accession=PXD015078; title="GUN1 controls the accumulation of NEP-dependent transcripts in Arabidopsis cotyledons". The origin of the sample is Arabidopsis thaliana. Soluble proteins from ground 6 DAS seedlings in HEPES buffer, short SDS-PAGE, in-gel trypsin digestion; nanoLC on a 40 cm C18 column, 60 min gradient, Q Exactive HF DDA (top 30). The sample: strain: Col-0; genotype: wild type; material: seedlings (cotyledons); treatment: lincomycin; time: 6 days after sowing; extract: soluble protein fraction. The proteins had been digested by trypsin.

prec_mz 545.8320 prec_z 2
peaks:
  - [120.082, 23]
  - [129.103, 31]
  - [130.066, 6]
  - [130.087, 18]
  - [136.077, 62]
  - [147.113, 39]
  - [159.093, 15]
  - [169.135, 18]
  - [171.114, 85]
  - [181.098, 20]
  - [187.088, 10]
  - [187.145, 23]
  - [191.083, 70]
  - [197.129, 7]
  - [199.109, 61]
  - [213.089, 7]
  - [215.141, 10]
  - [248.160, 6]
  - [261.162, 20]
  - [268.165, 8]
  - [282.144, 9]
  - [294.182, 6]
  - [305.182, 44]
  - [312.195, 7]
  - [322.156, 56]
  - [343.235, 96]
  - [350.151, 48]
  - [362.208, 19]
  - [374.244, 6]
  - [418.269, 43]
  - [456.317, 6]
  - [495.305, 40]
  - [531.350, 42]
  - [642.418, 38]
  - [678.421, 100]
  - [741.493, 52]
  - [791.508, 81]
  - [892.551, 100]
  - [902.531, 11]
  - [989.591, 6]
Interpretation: TPTLFLLGTK, confident
PTMs: none; Molecular formula: C52H87N11O14; Theoretical neutral mass: 1089.6434 Da; Precursor mass error: +5.5 ppm; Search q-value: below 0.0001; Measured neutral mass: 1089.649 Da
Ion assignments: Imm-F (120.08) | y1-H2O (129.10) | y1-NH3 (130.09) | y1 (147.11) | a2 (171.11) | b2-H2O (181.10) | TL-CO internal (187.15) | TL-H2O internal (197.13) | b2 (199.11) | TL internal (215.14) | y2 (248.16) | LF internal (261.16) | b3-H2O (282.14) | y3 (305.18) | TLF internal (362.21) | LFL internal (374.24) | y4 (418.27) | y9++ (495.31) | y5 (531.35) | y6 (678.42) | y7 (791.51) | y8 (892.55) | y9 (989.59)